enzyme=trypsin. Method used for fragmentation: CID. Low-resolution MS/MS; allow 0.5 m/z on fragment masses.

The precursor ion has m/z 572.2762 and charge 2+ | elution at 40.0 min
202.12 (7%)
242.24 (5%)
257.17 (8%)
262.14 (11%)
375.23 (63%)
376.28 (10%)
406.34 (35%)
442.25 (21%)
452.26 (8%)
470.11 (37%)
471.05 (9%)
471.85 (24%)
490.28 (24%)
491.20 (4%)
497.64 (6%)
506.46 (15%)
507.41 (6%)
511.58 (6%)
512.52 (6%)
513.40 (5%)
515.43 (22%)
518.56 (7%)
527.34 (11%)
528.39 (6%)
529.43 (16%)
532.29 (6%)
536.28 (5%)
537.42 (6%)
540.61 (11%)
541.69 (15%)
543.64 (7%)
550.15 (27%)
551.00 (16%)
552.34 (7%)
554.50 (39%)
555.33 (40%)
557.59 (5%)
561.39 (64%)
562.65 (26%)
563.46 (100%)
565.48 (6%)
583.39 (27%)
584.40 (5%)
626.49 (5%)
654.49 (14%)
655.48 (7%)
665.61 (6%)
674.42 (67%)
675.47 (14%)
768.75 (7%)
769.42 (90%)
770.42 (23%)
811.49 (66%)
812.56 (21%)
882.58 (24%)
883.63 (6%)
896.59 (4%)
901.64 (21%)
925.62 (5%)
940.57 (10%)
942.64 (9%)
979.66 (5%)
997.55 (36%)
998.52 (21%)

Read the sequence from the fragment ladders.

Given a precursor m/z of 572.2762 and a charge of 2+, the neutral mass equals 1142.538 Da.

y series read C-terminus first; origin at water plus a proton (19.018):
y2 262.14: +243.12 = a gap consistent with D + K/Q, or E + N, or G + W, or R + S
y3 375.23: +113.09 = L/I
y4 490.28: +115.05 = D
y5 561.39: +71.11 = A
y6 674.42: +113.03 = L/I
y7 811.49: +137.07 = H
y8 942.64: +131.15 = M
From the final y ion to the whole peptide (MH+): 200.91 = a gap consistent with N + S

Take a proton (1.007) as the start and read the b series from the N-terminus:
b(n) 202.12: +201.11 = a gap consistent with N + S
b(n) 470.11: +267.99 = a gap consistent with H + M
b(n) 583.39: +113.28 = L/I
b(n) 654.49: +71.10 = A
b(n) 769.42: +114.93 = D
b(n) 882.58: +113.16 = L/I
b(n) 997.55: +114.97 = D
Mass difference, last b ion to MH+ minus H2O: 127.98 = K/Q

These singly charged ions give only part of the sequence: {201.11}MHLADLD(K/Q). Read L as L or I.

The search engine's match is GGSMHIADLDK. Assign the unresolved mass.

GGS weighs 201.075, for the gap of 201.11.
Peptide mass: 1142.539 Da (calculated).

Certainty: very high, 99%
Annotated peaks:
563.46 p-H2O++
769.42 b8
674.42 y6
811.49 y7
561.39 y5
375.23 y3
470.11 b5
997.55 b10
406.34 y7++
583.39 b6
882.58 b9
471.85 y8++
490.28 y4
770.42 b8 isotope
515.43 y9++
812.56 y7 isotope
998.52 b10 isotope
506.46 y9-H2O++
675.47 y6 isotope
654.49 b7
262.14 y2
376.28 y3 isotope
471.05 b5 isotope
942.64 y8
452.26 b5-H2O
655.48 b7 isotope
202.12 b3
883.63 b9 isotope
584.40 b6 isotope
491.20 y4 isotope